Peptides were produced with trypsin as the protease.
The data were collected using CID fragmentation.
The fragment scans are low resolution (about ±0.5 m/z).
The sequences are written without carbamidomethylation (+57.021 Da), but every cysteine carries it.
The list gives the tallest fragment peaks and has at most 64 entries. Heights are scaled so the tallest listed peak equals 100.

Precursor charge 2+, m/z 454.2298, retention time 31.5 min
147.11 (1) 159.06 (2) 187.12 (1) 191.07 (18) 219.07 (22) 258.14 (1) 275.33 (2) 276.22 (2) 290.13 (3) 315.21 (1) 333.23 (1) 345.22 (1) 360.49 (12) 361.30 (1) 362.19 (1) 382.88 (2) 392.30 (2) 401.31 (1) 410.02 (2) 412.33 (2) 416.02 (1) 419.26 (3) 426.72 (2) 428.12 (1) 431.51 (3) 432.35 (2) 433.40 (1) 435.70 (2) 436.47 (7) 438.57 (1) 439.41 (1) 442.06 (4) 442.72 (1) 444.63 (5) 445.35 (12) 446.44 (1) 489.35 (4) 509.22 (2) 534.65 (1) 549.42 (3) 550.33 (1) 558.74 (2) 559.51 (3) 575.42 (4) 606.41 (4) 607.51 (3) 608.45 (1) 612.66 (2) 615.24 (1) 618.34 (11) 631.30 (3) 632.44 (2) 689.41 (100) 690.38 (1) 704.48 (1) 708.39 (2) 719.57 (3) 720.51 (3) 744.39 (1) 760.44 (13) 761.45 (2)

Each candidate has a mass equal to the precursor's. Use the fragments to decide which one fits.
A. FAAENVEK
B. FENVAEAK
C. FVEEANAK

A (FAAENVEK).

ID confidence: confident
Peaks accounted for: 191.07 [a2], 219.07 [b2], 290.13 [b3], 419.26 [b4], 445.35 [prec-H2O^2], 489.35 [y4], 618.34 [y5], 689.41 [y6], 690.38 [y6 13C], 760.44 [y7]